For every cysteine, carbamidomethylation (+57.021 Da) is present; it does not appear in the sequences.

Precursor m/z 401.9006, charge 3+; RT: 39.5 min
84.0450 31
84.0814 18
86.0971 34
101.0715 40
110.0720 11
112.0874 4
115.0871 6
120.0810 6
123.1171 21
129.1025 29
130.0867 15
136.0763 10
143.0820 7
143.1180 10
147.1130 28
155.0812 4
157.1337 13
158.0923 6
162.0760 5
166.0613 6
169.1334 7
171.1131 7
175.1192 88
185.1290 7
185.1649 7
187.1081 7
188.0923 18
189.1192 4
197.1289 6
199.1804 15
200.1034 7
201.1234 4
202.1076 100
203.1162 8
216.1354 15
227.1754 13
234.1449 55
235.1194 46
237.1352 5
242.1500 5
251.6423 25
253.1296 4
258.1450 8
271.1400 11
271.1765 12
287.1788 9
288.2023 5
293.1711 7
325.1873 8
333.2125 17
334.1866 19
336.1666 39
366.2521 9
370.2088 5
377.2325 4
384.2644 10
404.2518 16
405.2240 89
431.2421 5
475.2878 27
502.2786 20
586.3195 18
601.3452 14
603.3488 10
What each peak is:
ion	m/z
y1	147.1130
y2	234.1449
y3	333.2125
y4	404.2518
y5	475.2878
y6	603.3488
b2	235.1194
b3	334.1866
b4	405.2240
b4++	203.1162
b5	502.2786
b5++	251.6423
b6	601.3452
y1-H2O	129.1025
y1-NH3	130.0867
y2-H2O	216.1354
y6-NH3	586.3195
y6-H2O++	293.1711
a4	377.2325
AAV internal	242.1500
AVS internal	258.1450
QAA internal	271.1400
PVQ internal	325.1873
VQAA internal	370.2088
Q-NH3 immonium	84.0450
K-NH3 immonium	84.0814
Q immonium	101.0715
H immonium	110.0720
Possible sequences: {"PHVAPVQAAVSK": "99%"}
Modifications: none
Error: +2.3 ppm
Matched intensity: 53%
Cleavages seen: 10 of 11
Protein match: Disease resistance R13L4/SHOC-2-like LRR domain-containing protein (CELE_F56A8.3, Q95ZS5)
Residues: 321-332
Taxon: Caenorhabditis elegans
Observed mass: 1202.680 Da
Residues the ladder does not order: P1-H2

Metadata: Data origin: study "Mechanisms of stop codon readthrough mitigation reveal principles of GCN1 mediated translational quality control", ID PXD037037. The study covers Caenorhabditis elegans and Homo sapiens. The digestion used trypsin. The instrument was Q Exactive HF, and the fragmentation method was HCD.